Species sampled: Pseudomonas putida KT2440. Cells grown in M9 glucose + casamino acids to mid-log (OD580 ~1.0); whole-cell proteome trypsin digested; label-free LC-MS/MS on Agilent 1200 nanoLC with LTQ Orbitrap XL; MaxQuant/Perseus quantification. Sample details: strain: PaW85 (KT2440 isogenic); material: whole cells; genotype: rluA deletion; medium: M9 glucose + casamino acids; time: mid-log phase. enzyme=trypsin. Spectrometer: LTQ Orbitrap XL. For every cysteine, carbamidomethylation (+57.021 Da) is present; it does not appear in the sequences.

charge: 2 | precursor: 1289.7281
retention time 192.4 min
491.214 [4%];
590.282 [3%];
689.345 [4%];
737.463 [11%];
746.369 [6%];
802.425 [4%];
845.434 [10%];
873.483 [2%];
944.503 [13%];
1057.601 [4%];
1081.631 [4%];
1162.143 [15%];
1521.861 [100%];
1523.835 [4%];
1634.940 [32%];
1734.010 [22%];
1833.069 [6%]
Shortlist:
#1 LAAPTEYVVLPETISKEPLGPVVR (prob. 0.90)
Modified residues: none
Formula: C119H196N28O35
Monoisotopic mass: 2577.4418 Da
Error: -0.1 ppm
Explained intensity: 95%
Bond coverage: 7 of 23
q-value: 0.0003
Stretches of unproven order: L1-A3, P4-Y7, P11-I14, S15-E17, P18-R24
Marked peaks:
737.463  y_7+
1081.631  y_10+
1521.861  y_14+
1634.940  y_15+
1734.010  y_16+
1833.069  y_17+
1162.143  y_21++
746.369  b_7+
845.434  b_8+
944.503  b_9+
491.214  PTEY internal
590.282  PTEYV internal
689.345  PTEYVV internal